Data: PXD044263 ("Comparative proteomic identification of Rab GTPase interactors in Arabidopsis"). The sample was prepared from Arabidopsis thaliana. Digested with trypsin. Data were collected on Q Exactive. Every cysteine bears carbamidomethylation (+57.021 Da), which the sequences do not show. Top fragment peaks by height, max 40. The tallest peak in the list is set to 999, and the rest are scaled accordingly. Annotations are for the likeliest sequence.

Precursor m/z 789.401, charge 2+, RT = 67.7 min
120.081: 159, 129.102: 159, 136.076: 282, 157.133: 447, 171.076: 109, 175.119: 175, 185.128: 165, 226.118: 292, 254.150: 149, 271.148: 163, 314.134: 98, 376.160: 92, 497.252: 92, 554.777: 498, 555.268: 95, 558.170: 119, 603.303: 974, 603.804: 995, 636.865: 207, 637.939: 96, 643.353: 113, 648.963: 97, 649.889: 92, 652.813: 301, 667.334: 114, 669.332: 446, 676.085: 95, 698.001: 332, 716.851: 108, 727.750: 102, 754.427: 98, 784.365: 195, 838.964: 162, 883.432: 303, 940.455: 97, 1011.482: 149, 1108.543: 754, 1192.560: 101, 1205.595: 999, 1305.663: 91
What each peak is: 175.119 [y1]; 669.332 [y4]; 784.365 [y5]; 883.432 [y6]; 1011.482 [y7]; 1108.543 [y8]; 554.777 [y8++]; 1205.595 [y9]; 603.303 [y9++]; 185.128 [b2]; 376.160 [y2-NH3]; 497.252 [y7-H2O++]; 254.150 [b3-H2O]; 157.133 [a2]; 226.118 [internal PQ]; 136.076 [Imm-Y]; 603.804 [y9++ isotope]
Best match: ALSTPPQVDYIW[Dioxidation]R
Confidence: probable
Modified residues: dioxidation on W12 | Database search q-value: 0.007